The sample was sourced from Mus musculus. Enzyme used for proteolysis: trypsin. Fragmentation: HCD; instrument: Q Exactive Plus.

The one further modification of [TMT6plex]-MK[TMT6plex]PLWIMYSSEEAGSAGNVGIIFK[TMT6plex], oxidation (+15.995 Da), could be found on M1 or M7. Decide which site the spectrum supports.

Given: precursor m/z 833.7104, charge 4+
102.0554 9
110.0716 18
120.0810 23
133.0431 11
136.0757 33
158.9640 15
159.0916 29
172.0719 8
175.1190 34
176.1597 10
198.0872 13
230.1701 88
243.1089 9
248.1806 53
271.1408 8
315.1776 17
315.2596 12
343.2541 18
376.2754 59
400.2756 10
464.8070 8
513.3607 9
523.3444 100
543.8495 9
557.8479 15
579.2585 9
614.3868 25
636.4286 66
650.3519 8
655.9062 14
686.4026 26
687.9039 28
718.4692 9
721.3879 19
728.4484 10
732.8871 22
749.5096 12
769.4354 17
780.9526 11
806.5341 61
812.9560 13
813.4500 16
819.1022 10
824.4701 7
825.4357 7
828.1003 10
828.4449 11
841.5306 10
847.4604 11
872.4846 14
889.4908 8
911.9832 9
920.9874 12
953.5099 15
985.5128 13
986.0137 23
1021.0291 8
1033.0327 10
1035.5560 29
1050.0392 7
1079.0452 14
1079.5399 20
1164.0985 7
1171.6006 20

The observation of b5++ at 557.8479, b6++ at 614.3868 and b2 at 718.4692 is consistent with M7 and inconsistent with M1. Site assignment: M7 ([TMT6plex]-MK[TMT6plex]PLWIM[Oxidation]YSSEEAGSAGNVGIIFK[TMT6plex]).

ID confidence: fairly high, 90%
Marked peaks: 376.2754: y1, 523.3444: y2, 636.4286: y3, 749.5096: y4, 806.5341: y5, 718.4692: b2, 464.8070: b4++, 557.8479: b5++, 614.3868: b6++, 687.9039: b7++, 769.4354: b8++, 812.9560: b9++, 920.9874: b11++, 985.5128: b12++, 1021.0291: b13++, 847.4604: b10-H2O++, 911.9832: b11-H2O++, 172.0719: int GN, 243.1089: int AGN, 271.1408: int GNV, 102.0554: imm(E), 120.0810: imm(F), 136.0757: imm(Y), 159.0916: imm(W), 230.1701: whole tag, 986.0137: b12++ 13C